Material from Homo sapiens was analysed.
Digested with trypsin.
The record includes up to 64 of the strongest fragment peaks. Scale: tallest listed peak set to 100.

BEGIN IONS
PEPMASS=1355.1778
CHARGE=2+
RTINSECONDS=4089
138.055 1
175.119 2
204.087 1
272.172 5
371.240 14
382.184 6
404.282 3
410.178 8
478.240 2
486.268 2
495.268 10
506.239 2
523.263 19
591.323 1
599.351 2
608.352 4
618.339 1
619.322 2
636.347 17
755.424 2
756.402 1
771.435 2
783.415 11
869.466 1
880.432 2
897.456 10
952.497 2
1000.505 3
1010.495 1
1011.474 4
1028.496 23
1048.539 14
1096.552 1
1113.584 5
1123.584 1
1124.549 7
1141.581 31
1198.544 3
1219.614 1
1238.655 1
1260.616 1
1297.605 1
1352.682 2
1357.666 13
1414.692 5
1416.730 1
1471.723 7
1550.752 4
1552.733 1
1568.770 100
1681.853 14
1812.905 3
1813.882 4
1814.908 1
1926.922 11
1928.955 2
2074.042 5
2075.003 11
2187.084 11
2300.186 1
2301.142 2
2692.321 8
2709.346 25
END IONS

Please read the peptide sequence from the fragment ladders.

With a charge of 2+, the precursor at m/z 1355.1778 amounts to 2708.341 Da as a neutral molecule.

With water plus a proton (19.018) as the starting point, the y ladder from the C-terminus reads:
y1 175.119: +156.101 = R
y2 272.172: +97.053 = P
y3 371.240: +99.068 = V
y4 486.268: +115.028 = D
y5 599.351: +113.083 = L/I
y7 771.435: +172.084 = possibly A + T
y9 1048.539: +277.104 = possibly N + Y
y11 1260.616: +212.077 = possibly D + P
y12 1357.666: +97.050 = P
y13 1414.692: +57.026 = G
y14 1471.723: +57.031 = G
y15 1568.770: +97.047 = P
y16 1681.853: +113.083 = L/I
y17 1812.905: +131.052 = M
y(n) 2187.084: +374.179 = a gap that this step does not resolve
y(n) 2300.186: +113.102 = L/I
MH+ - last y ion: 409.16 = a gap that this step does not resolve

b series, read from the N-terminus, starting from a proton (1.007):
b(n) 410.178: +409.171 = a gap that this step does not resolve
b(n) 523.263: +113.085 = L/I
b(n) 636.347: +113.084 = L/I
b(n) 783.415: +147.068 = F
b(n) 897.456: +114.041 = N
b(n) 1028.496: +131.040 = M
b(n) 1141.581: +113.085 = L/I
b(n) 1352.682: +211.101 = possibly N + P

The steps fix <409.171>LLFNMLPGGP<212.077><277.104><172.084>LDVPR, where a mass stands for residues that they leave open. I and L are not distinguished.

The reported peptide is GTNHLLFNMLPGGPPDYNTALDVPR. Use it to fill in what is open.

The gap of 409.171 is GTNH, calculated 409.171.
The gap of 212.077 is PD, calculated 212.080.
The gap of 277.104 is YN, calculated 277.106.
The gap of 172.084 is TA, calculated 172.085.
Total: 2708.338 Da calculated, 2708.341 Da from the precursor.

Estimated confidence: 0.99
What each peak is: [(1568.770, "y15+"), (1141.581, "b10+"), (2709.346, "p+"), (1028.496, "b9+"), (523.263, "b5+"), (636.347, "b6+"), (1681.853, "y16+"), (1048.539, "y9+"), (371.240, "y3+"), (1357.666, "y12+"), (783.415, "b7+"), (1926.922, "y18+"), (2187.084, "y20+"), (495.268, "a5+"), (897.456, "b8+"), (410.178, "b4+"), (1124.549, "b10-NH3+"), (1471.723, "y14+"), (382.184, "a4+"), (272.172, "y2+"), (1113.584, "a10+"), (1414.692, "y13+"), (1011.474, "b9-NH3+"), (608.352, "a6+"), (1550.752, "y15-H2O+"), (1812.905, "y17+"), (1000.505, "a9+"), (175.119, "y1+"), (506.239, "b5-NH3+"), (486.268, "y4+"), (1352.682, "b13+"), (599.351, "y5+"), (771.435, "y7+"), (880.432, "b8-NH3+"), (619.322, "b6-NH3+"), (755.424, "a7+"), (1123.584, "b10-H2O+"), (618.339, "b6-H2O+"), (1010.495, "b9-H2O+"), (1260.616, "y11+"), (869.466, "a8+"), (2300.186, "y21+")]